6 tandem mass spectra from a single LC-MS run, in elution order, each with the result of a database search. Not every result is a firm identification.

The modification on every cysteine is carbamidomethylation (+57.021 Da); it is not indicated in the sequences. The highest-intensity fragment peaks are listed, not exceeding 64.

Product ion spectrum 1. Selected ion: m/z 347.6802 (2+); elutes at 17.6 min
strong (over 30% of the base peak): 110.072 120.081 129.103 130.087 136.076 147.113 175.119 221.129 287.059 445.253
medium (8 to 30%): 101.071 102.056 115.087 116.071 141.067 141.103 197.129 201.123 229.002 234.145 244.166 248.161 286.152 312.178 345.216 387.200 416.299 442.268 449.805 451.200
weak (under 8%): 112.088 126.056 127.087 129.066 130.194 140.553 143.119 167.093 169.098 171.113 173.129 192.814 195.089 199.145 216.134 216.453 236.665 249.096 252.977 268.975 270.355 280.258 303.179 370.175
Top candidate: unassigned

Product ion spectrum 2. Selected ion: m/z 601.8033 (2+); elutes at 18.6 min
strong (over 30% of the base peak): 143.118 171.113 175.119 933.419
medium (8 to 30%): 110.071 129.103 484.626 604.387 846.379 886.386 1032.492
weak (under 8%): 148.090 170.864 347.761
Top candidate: no reliable match

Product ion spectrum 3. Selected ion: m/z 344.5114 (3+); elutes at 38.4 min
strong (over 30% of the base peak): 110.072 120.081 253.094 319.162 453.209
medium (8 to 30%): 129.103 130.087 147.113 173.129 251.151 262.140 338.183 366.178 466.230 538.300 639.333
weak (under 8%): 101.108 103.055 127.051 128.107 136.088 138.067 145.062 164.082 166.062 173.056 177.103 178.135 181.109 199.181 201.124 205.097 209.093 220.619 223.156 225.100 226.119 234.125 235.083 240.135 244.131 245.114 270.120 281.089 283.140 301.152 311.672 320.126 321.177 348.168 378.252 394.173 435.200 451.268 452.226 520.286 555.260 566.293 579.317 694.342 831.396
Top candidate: unidentified

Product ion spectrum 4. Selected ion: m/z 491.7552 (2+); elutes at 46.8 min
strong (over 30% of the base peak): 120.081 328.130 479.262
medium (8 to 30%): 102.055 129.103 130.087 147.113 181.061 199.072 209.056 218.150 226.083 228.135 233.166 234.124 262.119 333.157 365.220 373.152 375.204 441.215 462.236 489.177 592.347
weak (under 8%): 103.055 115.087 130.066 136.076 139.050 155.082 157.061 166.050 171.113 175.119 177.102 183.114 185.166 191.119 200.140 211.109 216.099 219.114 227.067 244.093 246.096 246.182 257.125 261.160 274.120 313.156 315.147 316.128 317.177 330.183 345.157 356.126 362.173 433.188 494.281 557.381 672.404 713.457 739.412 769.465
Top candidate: unidentified

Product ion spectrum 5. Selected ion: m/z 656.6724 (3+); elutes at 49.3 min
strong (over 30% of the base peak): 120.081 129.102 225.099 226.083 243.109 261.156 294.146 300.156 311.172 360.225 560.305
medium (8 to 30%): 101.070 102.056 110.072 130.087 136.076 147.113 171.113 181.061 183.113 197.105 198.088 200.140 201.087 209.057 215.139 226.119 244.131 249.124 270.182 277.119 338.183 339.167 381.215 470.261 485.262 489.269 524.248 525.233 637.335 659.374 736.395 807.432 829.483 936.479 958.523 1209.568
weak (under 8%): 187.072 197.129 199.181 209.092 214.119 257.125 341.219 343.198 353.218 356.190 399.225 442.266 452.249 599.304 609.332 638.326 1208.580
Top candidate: unidentified
A peptide near this m/z would explain some peaks: QNIEGLVAEVNK, charge 2, m/z 657.36; its peaks: y1 147.113, b2 243.109, y2 261.156, b3 356.190, y3 360.225, y4 489.269, y5 560.305, y6 659.374, y8 829.483, y9 958.523

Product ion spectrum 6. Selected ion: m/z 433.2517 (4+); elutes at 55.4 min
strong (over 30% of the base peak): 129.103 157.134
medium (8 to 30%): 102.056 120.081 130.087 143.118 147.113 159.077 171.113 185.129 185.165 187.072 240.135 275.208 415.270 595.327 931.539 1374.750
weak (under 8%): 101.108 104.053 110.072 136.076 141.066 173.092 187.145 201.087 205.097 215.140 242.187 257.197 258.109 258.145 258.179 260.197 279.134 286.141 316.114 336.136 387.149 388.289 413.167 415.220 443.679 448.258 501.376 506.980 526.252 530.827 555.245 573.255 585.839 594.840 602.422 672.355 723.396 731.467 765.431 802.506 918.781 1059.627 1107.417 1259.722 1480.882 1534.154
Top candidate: unidentified
A peptide near this m/z would explain some peaks: AIVADAEKEAETLLKK, charge 4, m/z 433.00; its peaks: y1 147.113, b2 185.129, y2 275.208, y3 388.289, y4 501.376, y5 602.422, y6 731.467, y7 802.506, y11 1259.722, y12 1374.750

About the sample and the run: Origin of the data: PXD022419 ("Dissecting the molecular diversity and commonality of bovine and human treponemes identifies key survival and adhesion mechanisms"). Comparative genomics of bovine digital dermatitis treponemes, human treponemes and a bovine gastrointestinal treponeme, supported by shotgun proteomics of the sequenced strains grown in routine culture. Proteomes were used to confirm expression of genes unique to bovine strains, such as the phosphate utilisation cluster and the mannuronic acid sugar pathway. Experimental condition: material: cell pellet. Digestion protease: trypsin. For these measurements the instrument was Q Exactive.